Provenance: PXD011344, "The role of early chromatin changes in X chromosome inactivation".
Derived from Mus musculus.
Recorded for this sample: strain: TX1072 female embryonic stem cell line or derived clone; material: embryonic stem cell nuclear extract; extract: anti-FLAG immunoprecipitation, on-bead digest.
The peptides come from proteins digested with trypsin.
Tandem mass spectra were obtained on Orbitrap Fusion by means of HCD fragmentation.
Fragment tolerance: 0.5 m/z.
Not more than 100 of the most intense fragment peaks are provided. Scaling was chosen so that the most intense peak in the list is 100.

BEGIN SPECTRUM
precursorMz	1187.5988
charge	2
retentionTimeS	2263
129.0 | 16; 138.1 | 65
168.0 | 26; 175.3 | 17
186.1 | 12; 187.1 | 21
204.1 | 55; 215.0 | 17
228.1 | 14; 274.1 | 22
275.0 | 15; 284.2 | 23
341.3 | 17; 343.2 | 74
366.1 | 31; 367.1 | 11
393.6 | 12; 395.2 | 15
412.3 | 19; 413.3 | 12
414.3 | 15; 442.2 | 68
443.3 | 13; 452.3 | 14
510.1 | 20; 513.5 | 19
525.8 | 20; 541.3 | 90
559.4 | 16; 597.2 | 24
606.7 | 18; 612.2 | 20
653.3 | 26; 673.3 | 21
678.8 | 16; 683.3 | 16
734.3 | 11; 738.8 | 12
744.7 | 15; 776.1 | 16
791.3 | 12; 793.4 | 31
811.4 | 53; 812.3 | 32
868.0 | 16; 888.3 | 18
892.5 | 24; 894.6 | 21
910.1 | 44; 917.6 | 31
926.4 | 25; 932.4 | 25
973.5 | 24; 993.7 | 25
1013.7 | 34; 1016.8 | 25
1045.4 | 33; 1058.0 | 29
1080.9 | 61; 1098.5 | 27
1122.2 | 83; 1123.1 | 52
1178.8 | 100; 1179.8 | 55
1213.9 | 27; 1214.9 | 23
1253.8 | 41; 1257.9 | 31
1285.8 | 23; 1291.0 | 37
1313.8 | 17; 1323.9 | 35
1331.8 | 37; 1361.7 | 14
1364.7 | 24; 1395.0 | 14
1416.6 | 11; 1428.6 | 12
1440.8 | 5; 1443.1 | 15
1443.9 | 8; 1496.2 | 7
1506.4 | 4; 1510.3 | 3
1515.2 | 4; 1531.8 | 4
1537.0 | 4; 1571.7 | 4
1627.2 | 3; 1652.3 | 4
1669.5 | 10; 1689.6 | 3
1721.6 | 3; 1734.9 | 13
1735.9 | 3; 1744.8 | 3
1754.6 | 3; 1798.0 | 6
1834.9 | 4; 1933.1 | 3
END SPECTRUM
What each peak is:
* 284.2 = y2+
* 412.3 = y3+
* 653.3 = y5+
* 811.4 = y7+
* 926.4 = y8+
* 1313.8 = y11+
* 1571.7 = y13+
* 1734.9 = y14+
* 868.0 = y14++
* 917.6 = y15++
* 1016.8 = y17++
* 1080.9 = y18++
* 215.0 = b2+
* 343.2 = b3+
* 442.2 = b4+
* 541.3 = b5+
* 932.4 = b8+
* 1721.6 = b15+
* 1834.9 = b16+
* 129.0 = y1-H2O+
* 395.2 = y3-NH3+
* 793.4 = y7-H2O+
* 187.1 = a2+
* 414.3 = a4+
* 612.2 = a6+
* 1178.8 = parent-H2O++
* 443.3 = b4+ isotope
* 812.3 = y7+ isotope
* 1735.9 = y14+ isotope
Matches:
- TLQVVVYEEEEEDGTLKQHK (probable, 90%)
Molecular formula: C103H164N26O38; Explained intensity: 37%